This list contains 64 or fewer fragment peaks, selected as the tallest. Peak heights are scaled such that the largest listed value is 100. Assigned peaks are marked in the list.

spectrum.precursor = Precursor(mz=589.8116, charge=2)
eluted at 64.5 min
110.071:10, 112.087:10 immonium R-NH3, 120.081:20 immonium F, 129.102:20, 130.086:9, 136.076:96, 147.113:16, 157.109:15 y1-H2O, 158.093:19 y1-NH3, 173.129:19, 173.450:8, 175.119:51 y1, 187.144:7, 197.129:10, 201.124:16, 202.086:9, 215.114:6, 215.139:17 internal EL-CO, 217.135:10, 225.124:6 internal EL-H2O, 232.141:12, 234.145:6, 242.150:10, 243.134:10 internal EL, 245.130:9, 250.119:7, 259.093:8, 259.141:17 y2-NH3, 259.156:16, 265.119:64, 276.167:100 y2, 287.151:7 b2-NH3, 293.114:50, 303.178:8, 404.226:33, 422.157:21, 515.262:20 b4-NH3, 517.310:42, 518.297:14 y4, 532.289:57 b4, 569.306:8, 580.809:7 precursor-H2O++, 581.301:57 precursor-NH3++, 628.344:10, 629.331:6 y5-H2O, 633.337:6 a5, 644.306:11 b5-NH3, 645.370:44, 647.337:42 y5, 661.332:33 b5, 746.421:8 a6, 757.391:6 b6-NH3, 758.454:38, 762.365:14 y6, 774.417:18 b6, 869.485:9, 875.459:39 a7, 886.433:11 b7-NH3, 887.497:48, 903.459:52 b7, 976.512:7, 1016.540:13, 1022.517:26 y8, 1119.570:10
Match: RFIDELETR 0.99
Molecular formula: C51H83N15O17
Monoisotopic mass: 1177.6091 Da
Mass error: -0.4 ppm
Explained intensity: 50%
Bonds covered: 7 of 8
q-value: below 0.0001
Protein's organism: Fusobacterium nucleatum
Measured neutral mass: 1177.609 Da
Order not fixed by the main ion series: F2-I3
Probably mixed in: YEELQITAGR (2+, m/z 590.31): y2 232.141, b2 293.114, y3 303.178, y4 404.226, b3 422.157, y5 517.310, y6 645.370, y7 758.454, y8 887.497, y9 1016.540

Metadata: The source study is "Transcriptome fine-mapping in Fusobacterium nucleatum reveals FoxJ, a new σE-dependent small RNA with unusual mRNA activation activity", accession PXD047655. Source species: Fusobacterium nucleatum subsp. nucleatum ATCC 23726. Recorded for this sample: strain: ATCC 23726; material: cells; genome: NZ_CP028109.1. Protease: trypsin. Measured on Orbitrap Fusion (HCD).